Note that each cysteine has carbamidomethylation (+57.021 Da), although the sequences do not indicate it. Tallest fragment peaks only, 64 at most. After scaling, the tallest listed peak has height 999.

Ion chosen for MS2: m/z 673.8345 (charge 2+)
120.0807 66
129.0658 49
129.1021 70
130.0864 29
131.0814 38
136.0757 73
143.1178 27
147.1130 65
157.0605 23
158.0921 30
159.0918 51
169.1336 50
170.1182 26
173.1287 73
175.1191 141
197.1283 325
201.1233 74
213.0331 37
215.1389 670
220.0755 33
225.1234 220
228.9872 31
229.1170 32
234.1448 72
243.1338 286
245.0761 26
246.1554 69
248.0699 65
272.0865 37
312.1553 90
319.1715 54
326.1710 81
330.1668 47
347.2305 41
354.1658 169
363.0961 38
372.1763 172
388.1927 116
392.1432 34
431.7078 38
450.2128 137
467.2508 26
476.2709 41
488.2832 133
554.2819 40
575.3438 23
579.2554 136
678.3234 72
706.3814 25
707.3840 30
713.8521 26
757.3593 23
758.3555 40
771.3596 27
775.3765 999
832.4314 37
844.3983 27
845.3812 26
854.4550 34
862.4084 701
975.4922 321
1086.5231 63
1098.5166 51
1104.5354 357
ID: EIELSPVEMGSR
Confidence: 0.99
Competing matches: nothing close
Elemental formula: C56H95N15O21S; Monoisotopic mass: 1345.6548 Da; Mass error: -0.2 ppm; Intensity explained: 80%; Bonds covered: 9 of 11; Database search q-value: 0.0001; Precursor neutral mass: 1345.654 Da; Order not fixed by the main ion series: E1-I2, G10-S11
Peak annotations:
* 158.09 = y(1)-NH3
* 169.13 = int PV-CO
* 173.13 = int LS-CO
* 175.12 = y(1)
* 197.13 = int PV
* 201.12 = int LS
* 215.14 = a(2)
* 225.12 = b(2)-H2O
* 229.12 = int VE
* 243.13 = b(2)
* 312.16 = int ELS-H2O
* 319.17 = y(3)
* 326.17 = int PVE
* 330.17 = int ELS
* 354.17 = b(3)-H2O
* 372.18 = b(3)
* 388.19 = y(7)++
* 431.71 = y(8)++
* 450.21 = y(4)
* 467.25 = b(4)-H2O
* 554.28 = b(5)-H2O
* 579.26 = y(5)
* 678.32 = y(6)
* 757.36 = y(7)-H2O
* 758.36 = y(7)-NH3
* 775.38 = y(7)
* 844.40 = y(8)-H2O
* 845.38 = y(8)-NH3
* 862.41 = y(8)
* 975.49 = y(9)
* 1086.52 = y(10)-H2O
* 1104.54 = y(10)
Likely interfering peptide: SCDEFMVEISK [z=2] - y(1) 147.11, y(2) 234.14, b(2) 248.07, y(3) 347.23, b(3) 363.10, y(4) 476.27, y(5) 575.34, y(6) 706.38

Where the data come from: Conditions of this sample: organism: Metallosphaera javensis; material: whole cells; treatment: none (host monoculture). enzyme=trypsin. Recorded with HCD fragmentation (instrument: Orbitrap Exploris 480).